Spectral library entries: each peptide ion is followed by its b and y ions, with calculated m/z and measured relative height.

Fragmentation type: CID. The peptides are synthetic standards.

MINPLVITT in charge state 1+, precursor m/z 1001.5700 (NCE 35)
359.175 20 b3
456.228 20 b4
569.312 80 b5
643.403 230 y6
668.380 999 b6
757.445 90 y7
781.464 909 b7
882.512 609 b8

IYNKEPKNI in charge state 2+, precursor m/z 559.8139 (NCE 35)
246.145 100 y2
277.155 180 b2
300.671 10 y5^2
374.240 30 y3
391.198 90 b3
421.740 190 y7^2
437.245 140 b7^2
471.293 500 y4
494.267 430 b8^2
503.272 999 y8^2
519.293 150 b4
600.335 100 y5
648.335 420 b5
728.430 140 y6
745.388 10 b6
842.473 589 y7
873.483 170 b7
1005.536 90 y8

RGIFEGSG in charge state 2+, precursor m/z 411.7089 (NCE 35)
163.071 50 y2
220.093 90 y3
327.214 40 b3
330.677 40 b6^2
349.135 80 y4
374.193 999 b7^2
474.282 110 b4
496.204 40 y5
603.325 210 b5
609.288 10 y6
660.346 190 b6
747.378 60 b7

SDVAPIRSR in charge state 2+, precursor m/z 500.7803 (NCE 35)
175.119 20 y1
262.151 10 y2
302.135 50 b3
314.698 140 y5^2
350.217 60 y6^2
373.172 40 b4
399.751 999 y7^2
457.264 20 y8^2
628.389 70 y5
699.426 10 y6
826.442 10 b8

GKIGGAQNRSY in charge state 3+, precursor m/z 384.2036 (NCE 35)
182.081 200 y1
186.124 370 b2
242.648 110 b6^2
269.113 150 y2
270.132 90 y4^2
299.208 80 b3
306.677 669 b7^2
334.162 460 y5^2
356.229 70 b4
363.698 110 b8^2
369.680 170 y6^2
398.191 70 y7^2
413.251 40 b5
425.214 140 y3
426.702 130 y8^2
441.749 420 b9^2
483.244 799 y9^2
484.288 430 b6
485.265 909 b10^2
539.257 999 y4
612.346 40 b7
667.316 60 y5